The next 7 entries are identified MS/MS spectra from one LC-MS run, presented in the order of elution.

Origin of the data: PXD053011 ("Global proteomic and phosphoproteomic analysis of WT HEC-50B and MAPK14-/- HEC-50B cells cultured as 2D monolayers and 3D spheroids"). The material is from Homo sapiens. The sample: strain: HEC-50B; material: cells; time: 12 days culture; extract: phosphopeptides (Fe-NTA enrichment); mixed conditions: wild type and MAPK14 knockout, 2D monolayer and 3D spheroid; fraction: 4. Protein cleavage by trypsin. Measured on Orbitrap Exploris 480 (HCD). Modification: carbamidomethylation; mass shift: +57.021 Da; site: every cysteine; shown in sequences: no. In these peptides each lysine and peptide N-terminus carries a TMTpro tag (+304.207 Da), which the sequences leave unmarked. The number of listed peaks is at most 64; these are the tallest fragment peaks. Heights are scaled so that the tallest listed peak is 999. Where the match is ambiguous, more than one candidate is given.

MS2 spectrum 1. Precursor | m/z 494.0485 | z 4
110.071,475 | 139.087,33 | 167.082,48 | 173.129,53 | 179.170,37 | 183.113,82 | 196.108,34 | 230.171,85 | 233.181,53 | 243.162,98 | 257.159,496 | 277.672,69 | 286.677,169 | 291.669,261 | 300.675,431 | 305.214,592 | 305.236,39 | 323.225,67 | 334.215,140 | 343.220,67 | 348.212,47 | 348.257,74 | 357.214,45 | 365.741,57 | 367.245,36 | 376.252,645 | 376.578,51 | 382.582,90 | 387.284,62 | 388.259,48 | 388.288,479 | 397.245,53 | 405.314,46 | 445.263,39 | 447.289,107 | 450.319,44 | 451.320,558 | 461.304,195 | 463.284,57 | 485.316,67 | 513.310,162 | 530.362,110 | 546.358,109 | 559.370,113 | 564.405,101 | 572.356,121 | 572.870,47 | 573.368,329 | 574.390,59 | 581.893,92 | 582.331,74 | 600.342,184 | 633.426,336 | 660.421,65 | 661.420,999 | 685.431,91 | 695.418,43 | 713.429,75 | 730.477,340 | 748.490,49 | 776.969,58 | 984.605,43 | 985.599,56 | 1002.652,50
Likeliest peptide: AHSLKPS(+79.97)IK (near certain, 99%)
Modifications: phosphorylation on S7
Backbone bonds with an ion: 7 of 8
Annotation:
110.071,475 = Imm-H | 139.087,33 = unknown | 167.082,48 = unknown | 173.129,53 = unknown | 179.170,37 = unknown | 183.113,82 = unknown | 196.108,34 = unknown | 230.171,85 = unknown | 233.181,53 = unknown | 243.162,98 = unknown | 257.159,496 = b2^2 | 277.672,69 = unknown | 286.677,169 = unknown | 291.669,261 = b3-H2O^2 | 300.675,431 = b3^2 | 305.214,592 = intact tag | 305.236,39 = unknown | 323.225,67 = unknown | 334.215,140 = unknown | 343.220,67 = unknown | 348.212,47 = b4-H2O^2 | 348.257,74 = a1 | 357.214,45 = b4^2 | 365.741,57 = y4-H3PO4^2 | 367.245,36 = unknown | 376.252,645 = b1 | 376.578,51 = unknown | 382.582,90 = b5^3 | 387.284,62 = unknown | 388.259,48 = unknown | 388.288,479 = unknown | 397.245,53 = unknown | 405.314,46 = unknown | 445.263,39 = unknown | 447.289,107 = unknown | 450.319,44 = unknown | 451.320,558 = y1 | 461.304,195 = unknown | 463.284,57 = unknown | 485.316,67 = a2 | 513.310,162 = b2 | 530.362,110 = internal-KP | 546.358,109 = unknown | 559.370,113 = unknown | 564.405,101 = y2 | 572.356,121 = unknown | 572.870,47 = unknown | 573.368,329 = b5^2 | 574.390,59 = unknown | 581.893,92 = y5-H3PO4^2 | 582.331,74 = b3-H2O | 600.342,184 = b3 | 633.426,336 = y3-H3PO4 | 660.421,65 = unknown | 661.420,999 = unknown | 685.431,91 = a4 | 695.418,43 = b4-H2O | 713.429,75 = b4 | 730.477,340 = y4-H3PO4 | 748.490,49 = unknown | 776.969,58 = unknown | 984.605,43 = unknown | 985.599,56 = unknown | 1002.652,50 = unknown

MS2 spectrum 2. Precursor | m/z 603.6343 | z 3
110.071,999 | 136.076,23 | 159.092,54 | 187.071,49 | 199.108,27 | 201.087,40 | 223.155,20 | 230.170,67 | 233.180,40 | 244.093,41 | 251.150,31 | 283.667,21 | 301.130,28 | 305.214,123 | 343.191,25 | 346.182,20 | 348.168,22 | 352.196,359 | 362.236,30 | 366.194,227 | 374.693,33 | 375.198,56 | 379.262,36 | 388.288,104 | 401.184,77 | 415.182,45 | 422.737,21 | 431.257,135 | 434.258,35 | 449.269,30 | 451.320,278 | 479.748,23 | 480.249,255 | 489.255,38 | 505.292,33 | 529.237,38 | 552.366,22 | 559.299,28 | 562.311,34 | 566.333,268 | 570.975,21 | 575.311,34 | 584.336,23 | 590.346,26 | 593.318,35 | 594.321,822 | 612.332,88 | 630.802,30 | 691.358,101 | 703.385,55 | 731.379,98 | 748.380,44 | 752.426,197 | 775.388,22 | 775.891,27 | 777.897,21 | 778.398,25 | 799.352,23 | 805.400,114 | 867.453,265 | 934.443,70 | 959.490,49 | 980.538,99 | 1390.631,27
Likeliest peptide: GS(+79.97)YHLDWDK (near certain, 99%)
Modifications: phosphorylation on S2
Backbone bonds with an ion: 7 of 8
Annotation:
110.071,999 = Imm-H | 136.076,23 = Imm-Y | 159.092,54 = Imm-W | 187.071,49 = unknown | 199.108,27 = unknown | 201.087,40 = unknown | 223.155,20 = internal-HL-CO | 230.170,67 = unknown | 233.180,40 = unknown | 244.093,41 = unknown | 251.150,31 = internal-HL | 283.667,21 = unknown | 301.130,28 = internal-YH | 305.214,123 = intact tag | 343.191,25 = unknown | 346.182,20 = unknown | 348.168,22 = unknown | 352.196,359 = unknown | 362.236,30 = b1 | 366.194,227 = b4-H3PO4^2 | 374.693,33 = unknown | 375.198,56 = unknown | 379.262,36 = unknown | 388.288,104 = unknown | 401.184,77 = unknown | 415.182,45 = b4^2 | 422.737,21 = b5-H3PO4^2 | 431.257,135 = b2-H3PO4 | 434.258,35 = unknown | 449.269,30 = unknown | 451.320,278 = y1 | 479.748,23 = unknown | 480.249,255 = b6-H3PO4^2 | 489.255,38 = unknown | 505.292,33 = unknown | 529.237,38 = b2 | 552.366,22 = unknown | 559.299,28 = y6^2 | 562.311,34 = unknown | 566.333,268 = unknown | 570.975,21 = prec-H3PO4^3 | 575.311,34 = unknown | 584.336,23 = unknown | 590.346,26 = unknown | 593.318,35 = unknown | 594.321,822 = b3-H3PO4 | 612.332,88 = unknown | 630.802,30 = b8-H3PO4^2 | 691.358,101 = unknown | 703.385,55 = unknown | 731.379,98 = b4-H3PO4 | 748.380,44 = unknown | 752.426,197 = y3 | 775.388,22 = unknown | 775.891,27 = unknown | 777.897,21 = unknown | 778.398,25 = unknown | 799.352,23 = unknown | 805.400,114 = unknown | 867.453,265 = y4 | 934.443,70 = unknown | 959.490,49 = b6-H3PO4 | 980.538,99 = y5 | 1390.631,27 = unknown

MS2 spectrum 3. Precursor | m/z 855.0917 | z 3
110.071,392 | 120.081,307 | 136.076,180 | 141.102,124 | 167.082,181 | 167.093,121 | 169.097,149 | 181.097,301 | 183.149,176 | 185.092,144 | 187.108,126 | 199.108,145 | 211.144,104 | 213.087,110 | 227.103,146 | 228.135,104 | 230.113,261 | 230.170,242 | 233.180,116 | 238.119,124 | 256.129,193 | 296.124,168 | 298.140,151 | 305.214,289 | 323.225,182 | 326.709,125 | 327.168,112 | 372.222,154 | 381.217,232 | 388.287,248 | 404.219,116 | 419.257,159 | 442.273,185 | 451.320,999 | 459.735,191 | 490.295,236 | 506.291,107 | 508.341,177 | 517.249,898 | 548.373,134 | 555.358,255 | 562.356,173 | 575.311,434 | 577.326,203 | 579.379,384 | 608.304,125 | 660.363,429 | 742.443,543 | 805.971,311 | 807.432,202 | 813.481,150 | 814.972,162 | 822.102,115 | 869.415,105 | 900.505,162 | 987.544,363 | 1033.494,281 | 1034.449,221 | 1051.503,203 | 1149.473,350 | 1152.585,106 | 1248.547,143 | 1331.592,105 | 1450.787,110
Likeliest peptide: NAST(+79.97)FEDVTQVSSAYQK (very likely, 95%); or NAS(+79.97)TFEDVTQVSSAYQK (long shot, 5%)
Too few site-determining ions to place the modification firmly.
Modifications: phosphorylation on T4
Backbone bonds with an ion: 12 of 16
Annotation for the first candidate:
110.071,392 = unknown | 120.081,307 = Imm-F | 136.076,180 = Imm-Y | 141.102,124 = unknown | 167.082,181 = unknown | 167.093,121 = unknown | 169.097,149 = unknown | 181.097,301 = unknown | 183.149,176 = unknown | 185.092,144 = unknown | 187.108,126 = unknown | 199.108,145 = unknown | 211.144,104 = unknown | 213.087,110 = unknown | 227.103,146 = unknown | 228.135,104 = unknown | 230.113,261 = unknown | 230.170,242 = unknown | 233.180,116 = unknown | 238.119,124 = unknown | 256.129,193 = unknown | 296.124,168 = unknown | 298.140,151 = unknown | 305.214,289 = intact tag | 323.225,182 = unknown | 326.709,125 = unknown | 327.168,112 = unknown | 372.222,154 = unknown | 381.217,232 = unknown | 388.287,248 = unknown | 404.219,116 = unknown | 419.257,159 = b1 | 442.273,185 = unknown | 451.320,999 = y1 | 459.735,191 = unknown | 490.295,236 = b2 | 506.291,107 = unknown | 508.341,177 = unknown | 517.249,898 = unknown | 548.373,134 = unknown | 555.358,255 = unknown | 562.356,173 = y2-NH3 | 575.311,434 = unknown | 577.326,203 = b3 | 579.379,384 = y2 | 608.304,125 = unknown | 660.363,429 = b4-H3PO4 | 742.443,543 = y3 | 805.971,311 = unknown | 807.432,202 = b5-H3PO4 | 813.481,150 = y4 | 814.972,162 = unknown | 822.102,115 = unknown | 869.415,105 = unknown | 900.505,162 = y5 | 987.544,363 = y6 | 1033.494,281 = unknown | 1034.449,221 = b6 | 1051.503,203 = b7-H3PO4 | 1149.473,350 = b7 | 1152.585,106 = unknown | 1248.547,143 = b8 | 1331.592,105 = b9-H2O | 1450.787,110 = unknown

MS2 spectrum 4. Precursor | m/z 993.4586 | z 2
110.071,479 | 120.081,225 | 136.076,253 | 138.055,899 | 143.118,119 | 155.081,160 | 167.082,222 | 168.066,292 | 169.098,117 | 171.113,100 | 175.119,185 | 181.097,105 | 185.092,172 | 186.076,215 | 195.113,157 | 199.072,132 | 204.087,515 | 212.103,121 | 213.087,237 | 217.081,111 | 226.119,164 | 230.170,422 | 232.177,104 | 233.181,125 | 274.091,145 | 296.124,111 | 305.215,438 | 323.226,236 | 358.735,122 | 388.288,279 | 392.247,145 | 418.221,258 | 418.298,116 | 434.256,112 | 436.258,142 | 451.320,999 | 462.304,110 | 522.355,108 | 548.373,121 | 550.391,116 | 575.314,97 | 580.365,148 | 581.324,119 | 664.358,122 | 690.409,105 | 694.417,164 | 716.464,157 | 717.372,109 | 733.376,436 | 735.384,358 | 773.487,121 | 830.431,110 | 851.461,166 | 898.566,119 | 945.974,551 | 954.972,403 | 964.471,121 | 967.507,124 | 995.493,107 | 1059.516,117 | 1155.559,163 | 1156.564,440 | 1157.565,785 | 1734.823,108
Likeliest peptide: SGTNS(+79.97)PPPPFSDWGR (very likely, 90%)
Modifications: phosphorylation on S5
Backbone bonds with an ion: 5 of 14
Annotation:
110.071,479 = unknown | 120.081,225 = Imm-F | 136.076,253 = unknown | 138.055,899 = unknown | 143.118,119 = unknown | 155.081,160 = unknown | 167.082,222 = unknown | 168.066,292 = unknown | 169.098,117 = unknown | 171.113,100 = unknown | 175.119,185 = y1 | 181.097,105 = unknown | 185.092,172 = unknown | 186.076,215 = unknown | 195.113,157 = unknown | 199.072,132 = unknown | 204.087,515 = unknown | 212.103,121 = unknown | 213.087,237 = unknown | 217.081,111 = unknown | 226.119,164 = unknown | 230.170,422 = unknown | 232.177,104 = unknown | 233.181,125 = unknown | 274.091,145 = unknown | 296.124,111 = unknown | 305.215,438 = intact tag | 323.226,236 = unknown | 358.735,122 = unknown | 388.288,279 = unknown | 392.247,145 = b1 | 418.221,258 = y3 | 418.298,116 = unknown | 434.256,112 = unknown | 436.258,142 = unknown | 451.320,999 = unknown | 462.304,110 = unknown | 522.355,108 = unknown | 548.373,121 = unknown | 550.391,116 = unknown | 575.314,97 = unknown | 580.365,148 = unknown | 581.324,119 = unknown | 664.358,122 = b4 | 690.409,105 = unknown | 694.417,164 = unknown | 716.464,157 = unknown | 717.372,109 = unknown | 733.376,436 = b5-H3PO4 | 735.384,358 = unknown | 773.487,121 = unknown | 830.431,110 = b6-H3PO4 | 851.461,166 = unknown | 898.566,119 = unknown | 945.974,551 = unknown | 954.972,403 = unknown | 964.471,121 = unknown | 967.507,124 = unknown | 995.493,107 = unknown | 1059.516,117 = unknown | 1155.559,163 = y10 | 1156.564,440 = unknown | 1157.565,785 = unknown | 1734.823,108 = unknown

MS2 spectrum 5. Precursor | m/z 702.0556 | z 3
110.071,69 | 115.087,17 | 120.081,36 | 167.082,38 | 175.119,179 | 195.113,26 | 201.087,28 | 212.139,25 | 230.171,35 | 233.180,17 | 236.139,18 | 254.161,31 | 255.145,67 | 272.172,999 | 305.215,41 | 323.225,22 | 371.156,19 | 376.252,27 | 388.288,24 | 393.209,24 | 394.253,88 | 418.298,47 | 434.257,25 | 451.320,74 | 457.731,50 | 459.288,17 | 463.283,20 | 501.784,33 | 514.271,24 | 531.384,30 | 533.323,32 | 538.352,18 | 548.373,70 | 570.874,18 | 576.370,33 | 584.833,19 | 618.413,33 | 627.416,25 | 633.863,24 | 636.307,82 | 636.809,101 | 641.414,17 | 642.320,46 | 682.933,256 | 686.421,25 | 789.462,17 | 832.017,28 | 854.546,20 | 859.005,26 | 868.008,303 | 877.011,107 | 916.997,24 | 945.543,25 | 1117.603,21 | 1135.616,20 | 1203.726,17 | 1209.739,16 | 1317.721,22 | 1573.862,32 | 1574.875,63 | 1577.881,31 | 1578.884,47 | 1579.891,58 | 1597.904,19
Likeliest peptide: LLSPRPSLLT(+79.97)PTGDPR (near certain, 99%)
Modifications: phosphorylation on T10
Backbone bonds with an ion: 7 of 15
Annotation:
110.071,69 = unknown | 115.087,17 = unknown | 120.081,36 = unknown | 167.082,38 = unknown | 175.119,179 = y1 | 195.113,26 = unknown | 201.087,28 = unknown | 212.139,25 = unknown | 230.171,35 = unknown | 233.180,17 = unknown | 236.139,18 = unknown | 254.161,31 = y2-H2O | 255.145,67 = y2-NH3 | 272.172,999 = y2 | 305.215,41 = intact tag | 323.225,22 = unknown | 371.156,19 = internal-PTGD | 376.252,27 = unknown | 388.288,24 = unknown | 393.209,24 = unknown | 394.253,88 = unknown | 418.298,47 = b1 | 434.257,25 = unknown | 451.320,74 = unknown | 457.731,50 = unknown | 459.288,17 = unknown | 463.283,20 = unknown | 501.784,33 = unknown | 514.271,24 = unknown | 531.384,30 = b2 | 533.323,32 = unknown | 538.352,18 = unknown | 548.373,70 = unknown | 570.874,18 = unknown | 576.370,33 = unknown | 584.833,19 = unknown | 618.413,33 = b3 | 627.416,25 = unknown | 633.863,24 = unknown | 636.307,82 = unknown | 636.809,101 = unknown | 641.414,17 = b9^2 | 642.320,46 = y6 | 682.933,256 = b10-H3PO4^2 | 686.421,25 = unknown | 789.462,17 = unknown | 832.017,28 = unknown | 854.546,20 = b5-NH3 | 859.005,26 = unknown | 868.008,303 = b14-H3PO4^2 | 877.011,107 = unknown | 916.997,24 = b14^2 | 945.543,25 = unknown | 1117.603,21 = unknown | 1135.616,20 = y11-H3PO4 | 1203.726,17 = unknown | 1209.739,16 = unknown | 1317.721,22 = unknown | 1573.862,32 = unknown | 1574.875,63 = unknown | 1577.881,31 = unknown | 1578.884,47 = unknown | 1579.891,58 = unknown | 1597.904,19 = unknown

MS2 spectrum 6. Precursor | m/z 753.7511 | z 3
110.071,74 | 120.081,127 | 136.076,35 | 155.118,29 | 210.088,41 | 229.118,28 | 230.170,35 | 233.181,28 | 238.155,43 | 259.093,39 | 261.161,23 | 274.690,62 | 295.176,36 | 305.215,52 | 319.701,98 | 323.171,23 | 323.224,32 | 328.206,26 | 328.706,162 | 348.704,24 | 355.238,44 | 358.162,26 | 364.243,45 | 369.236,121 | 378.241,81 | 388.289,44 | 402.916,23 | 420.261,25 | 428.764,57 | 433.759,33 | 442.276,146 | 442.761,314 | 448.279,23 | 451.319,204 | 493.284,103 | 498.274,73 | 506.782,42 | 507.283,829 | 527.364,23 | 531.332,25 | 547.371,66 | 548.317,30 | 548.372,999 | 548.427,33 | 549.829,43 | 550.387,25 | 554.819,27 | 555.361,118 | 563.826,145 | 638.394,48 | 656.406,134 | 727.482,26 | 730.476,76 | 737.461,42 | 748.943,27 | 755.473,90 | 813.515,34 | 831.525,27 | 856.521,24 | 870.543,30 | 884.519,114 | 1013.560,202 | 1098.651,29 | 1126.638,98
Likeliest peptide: HLTVEELFGTS(+79.97)LPK (very likely, 90%); or HLTVEELFGT(+79.97)SLPK (long shot, 10%)
Too few site-determining ions to place the modification firmly.
Modifications: phosphorylation on S11
Backbone bonds with an ion: 9 of 13
Annotation for the first candidate:
110.071,74 = Imm-H | 120.081,127 = Imm-F | 136.076,35 = unknown | 155.118,29 = unknown | 210.088,41 = unknown | 229.118,28 = internal-VE | 230.170,35 = unknown | 233.181,28 = unknown | 238.155,43 = unknown | 259.093,39 = internal-EE | 261.161,23 = internal-LF | 274.690,62 = y2^2 | 295.176,36 = unknown | 305.215,52 = intact tag | 319.701,98 = b3-H2O^2 | 323.171,23 = unknown | 323.224,32 = unknown | 328.206,26 = unknown | 328.706,162 = b3^2 | 348.704,24 = unknown | 355.238,44 = unknown | 358.162,26 = internal-VEE | 364.243,45 = unknown | 369.236,121 = b4-H2O^2 | 378.241,81 = b4^2 | 388.289,44 = unknown | 402.916,23 = unknown | 420.261,25 = unknown | 428.764,57 = unknown | 433.759,33 = b5-H2O^2 | 442.276,146 = b1 | 442.761,314 = b5^2 | 448.279,23 = unknown | 451.319,204 = y1 | 493.284,103 = unknown | 498.274,73 = b6-H2O^2 | 506.782,42 = unknown | 507.283,829 = b6^2 | 527.364,23 = a2 | 531.332,25 = unknown | 547.371,66 = unknown | 548.317,30 = unknown | 548.372,999 = y2 | 548.427,33 = unknown | 549.829,43 = unknown | 550.387,25 = unknown | 554.819,27 = b7-H2O^2 | 555.361,118 = b2 | 563.826,145 = b7^2 | 638.394,48 = b3-H2O | 656.406,134 = b3 | 727.482,26 = a4 | 730.476,76 = y4-H3PO4 | 737.461,42 = b4-H2O | 748.943,27 = unknown | 755.473,90 = b4 | 813.515,34 = unknown | 831.525,27 = y5-H3PO4 | 856.521,24 = a5 | 870.543,30 = unknown | 884.519,114 = b5 | 1013.560,202 = b6 | 1098.651,29 = a7 | 1126.638,98 = b7

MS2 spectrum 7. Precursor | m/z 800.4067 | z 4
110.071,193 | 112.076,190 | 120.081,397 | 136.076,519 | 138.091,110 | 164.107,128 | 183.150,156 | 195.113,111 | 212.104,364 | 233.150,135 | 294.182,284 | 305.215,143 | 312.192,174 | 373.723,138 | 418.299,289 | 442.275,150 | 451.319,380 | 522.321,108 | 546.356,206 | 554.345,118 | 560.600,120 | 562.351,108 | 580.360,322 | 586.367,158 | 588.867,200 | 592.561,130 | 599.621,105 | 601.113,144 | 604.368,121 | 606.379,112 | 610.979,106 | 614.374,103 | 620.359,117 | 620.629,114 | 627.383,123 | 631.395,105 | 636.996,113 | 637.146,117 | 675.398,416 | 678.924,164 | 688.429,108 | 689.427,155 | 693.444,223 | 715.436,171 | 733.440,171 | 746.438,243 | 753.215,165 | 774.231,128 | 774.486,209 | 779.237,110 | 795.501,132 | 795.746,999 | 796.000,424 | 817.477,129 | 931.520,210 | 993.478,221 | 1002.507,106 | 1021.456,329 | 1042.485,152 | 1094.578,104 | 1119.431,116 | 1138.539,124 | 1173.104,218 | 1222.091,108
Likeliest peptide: LQEAANYIES(+79.97)PDRETILDPNLQATL (very likely, 85%); or LQEAANYIESPDRET(+79.97)ILDPNLQATL (long shot, 5%)
Too few site-determining ions to place the modification firmly.
Modifications: phosphorylation on S10
Backbone bonds with an ion: 9 of 24
Annotation for the first candidate:
110.071,193 = unknown | 112.076,190 = unknown | 120.081,397 = unknown | 136.076,519 = Imm-Y | 138.091,110 = unknown | 164.107,128 = unknown | 183.150,156 = unknown | 195.113,111 = unknown | 212.104,364 = unknown | 233.150,135 = y2 | 294.182,284 = unknown | 305.215,143 = intact tag | 312.192,174 = unknown | 373.723,138 = unknown | 418.299,289 = b1 | 442.275,150 = unknown | 451.319,380 = unknown | 522.321,108 = unknown | 546.356,206 = b2 | 554.345,118 = unknown | 560.600,120 = unknown | 562.351,108 = unknown | 580.360,322 = unknown | 586.367,158 = unknown | 588.867,200 = unknown | 592.561,130 = unknown | 599.621,105 = unknown | 601.113,144 = unknown | 604.368,121 = unknown | 606.379,112 = unknown | 610.979,106 = unknown | 614.374,103 = unknown | 620.359,117 = unknown | 620.629,114 = unknown | 627.383,123 = unknown | 631.395,105 = unknown | 636.996,113 = unknown | 637.146,117 = unknown | 675.398,416 = b3 | 678.924,164 = unknown | 688.429,108 = unknown | 689.427,155 = unknown | 693.444,223 = unknown | 715.436,171 = unknown | 733.440,171 = unknown | 746.438,243 = b4 | 753.215,165 = unknown | 774.231,128 = unknown | 774.486,209 = unknown | 779.237,110 = unknown | 795.501,132 = unknown | 795.746,999 = unknown | 796.000,424 = unknown | 817.477,129 = b5 | 931.520,210 = b6 | 993.478,221 = unknown | 1002.507,106 = b15-H3PO4^2 | 1021.456,329 = unknown | 1042.485,152 = b15-H2O^2 | 1094.578,104 = b7 | 1119.431,116 = unknown | 1138.539,124 = unknown | 1173.104,218 = b18-H3PO4^2 | 1222.091,108 = b18^2